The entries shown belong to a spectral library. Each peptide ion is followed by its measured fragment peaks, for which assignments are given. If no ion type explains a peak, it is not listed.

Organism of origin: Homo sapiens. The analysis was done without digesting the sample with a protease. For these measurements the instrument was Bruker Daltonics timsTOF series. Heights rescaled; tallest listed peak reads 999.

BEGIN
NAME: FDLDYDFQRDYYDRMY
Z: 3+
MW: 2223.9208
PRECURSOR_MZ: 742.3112
Peak m/z|Intensity|label
235.106|16|int DF-CO
263.097|49|int DF
376.182|37|b(3)
469.222|20|y(3)
491.211|42|b(4)
507.210|13|int DLDY
584.248|13|y(4)
747.312|21|y(5)
769.302|18|b(6)
925.375|41|y(13)(2+)
981.916|48|y(14)(2+)
1044.427|15|b(8)
1456.627|122|y(10)
1571.654|129|y(11)
1734.717|318|y(12)
1849.742|565|y(13)
1962.824|999|y(14)
2043.829|17|b(15)
2059.833|43|y(15)-H2O
2077.851|715|y(15)
2224.926|387|prec
END
ID confidence: 99%

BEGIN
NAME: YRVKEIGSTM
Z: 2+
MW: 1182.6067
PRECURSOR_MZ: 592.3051
Peak m/z|Intensity|label
251.101|19|y(2)
402.214|31|b(3)-NH3
419.237|17|b(3)
509.276|11|b(9)-NH3(2+)
547.324|65|b(4)
658.355|25|b(5)-H2O
676.370|120|b(5)
761.463|71|a(6)
789.455|147|b(6)
818.481|63|a(7)
846.479|187|b(7)
864.445|47|y(8)
905.513|89|a(8)
915.490|125|b(8)-H2O
933.503|166|b(8)
1006.558|33|a(9)
1016.537|72|b(9)-H2O
1034.546|87|b(9)
1183.602|999|prec
END
ID confidence: 99%

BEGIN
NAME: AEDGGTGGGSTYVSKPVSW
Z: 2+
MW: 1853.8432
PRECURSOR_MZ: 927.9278
Peak m/z|Intensity|label
292.124|12|y(2)
488.244|86|y(4)
513.189|16|b(6)-H2O
531.194|31|b(6)
570.219|15|b(7)-H2O
598.331|16|y(5)-H2O
616.338|36|y(5)
645.257|18|b(8)
702.265|19|b(9)
703.369|128|y(6)
770.366|14|y(16)(2+)
771.286|13|b(10)-H2O
782.350|11|b(17)(2+)
789.305|15|b(10)
802.438|71|y(7)
872.329|21|b(11)-H2O
965.504|16|y(8)
1035.409|27|b(12)-H2O
1053.403|26|b(12)
1066.551|36|y(9)
1134.450|18|b(13)-H2O
1152.470|41|b(13)
1210.606|22|y(11)
1239.495|14|b(14)
1267.642|17|y(12)
1324.660|44|y(13)
1367.602|41|b(15)
1545.701|30|b(17)-H2O
1563.718|20|b(17)
1650.769|31|b(18)
1654.754|17|y(17)
1854.838|999|prec
END
ID confidence: 99%

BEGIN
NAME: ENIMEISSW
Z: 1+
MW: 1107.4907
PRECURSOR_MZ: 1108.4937
Peak m/z|Intensity|label
244.089|40|b(2)
329.182|34|a(3)
357.169|202|b(3)
359.172|61|int NIM
361.147|33|y(3)-H2O
374.170|127|int IME
460.217|40|a(4)
461.204|92|int MEIS
470.203|148|b(4)-H2O
471.192|67|b(4)-NH3
474.231|56|y(4)-H2O
488.213|223|b(4)
489.210|62|b(4) 13C
589.259|127|a(5)
599.251|274|b(5)-H2O
600.229|108|b(5)-NH3
603.272|42|y(5)-H2O
617.255|999|b(5)
621.283|133|y(5)
702.342|185|a(6)
712.324|62|b(6)-H2O
713.310|183|b(6)-NH3
730.342|531|b(6)
752.327|112|y(6)
799.364|136|b(7)-H2O
817.372|176|b(7)
886.395|144|b(8)-H2O
904.400|126|b(8)
1090.458|28|prec-H2O
1091.463|41|prec-NH3
END
ID confidence: 99%

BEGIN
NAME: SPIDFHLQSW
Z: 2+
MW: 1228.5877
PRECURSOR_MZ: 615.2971
Peak m/z|Intensity|label
251.147|82|int HL
280.161|51|b(3)-H2O
285.132|116|int FH
292.124|324|y(2)
379.201|81|int HLQ
400.156|256|int DFH
402.177|195|y(3)-H2O
413.200|244|b(4)
513.243|436|b(9)(2+)
526.269|79|int FHLQ
533.266|96|y(4)
560.257|115|b(5)
563.276|169|y(9)-NH3(2+)
610.294|183|int PIDFH
669.328|121|a(6)
670.334|293|y(5)
679.322|217|b(6)-H2O
697.325|604|b(6)
723.382|214|int PIDFHL
800.367|147|y(6)-NH3
810.409|646|b(7)
817.385|381|y(6)
910.471|288|a(8)
915.395|228|y(7)-NH3
920.460|353|b(8)-H2O
932.418|922|y(7)
938.471|981|b(8)
1007.487|333|b(9)-H2O
1025.496|313|b(9)
1026.501|350|b(9) 13C
1028.479|218|y(8)-NH3
1045.503|999|y(8)
1142.546|623|y(9)
END
ID confidence: 99%

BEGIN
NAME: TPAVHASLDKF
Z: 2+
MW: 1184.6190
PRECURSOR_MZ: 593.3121
Peak m/z|Intensity|label
244.125|18|int DK
252.127|16|b(3)-H2O
270.142|67|b(3)
294.178|27|y(2)
341.211|30|a(4)
351.202|40|b(4)-H2O
369.209|35|b(4)
444.242|21|int SLDK
458.738|26|y(8)(2+)
533.786|42|y(10)-H2O(2+)
609.320|102|y(5)
646.326|58|b(7)-H2O
663.335|37|y(6)-NH3
664.333|109|b(7)
680.358|165|y(6)
749.435|21|a(8)
759.405|49|b(8)-H2O
777.419|82|b(8)
799.400|24|y(7)-H2O
817.415|415|y(7)
874.440|35|b(9)-H2O
892.446|405|b(9)
899.464|17|y(8)-NH3
916.482|139|y(8)
987.522|177|y(9)
1002.528|40|b(10)-H2O
1020.544|78|b(10)
1084.583|412|y(10)
1185.619|999|prec
END
ID confidence: 99%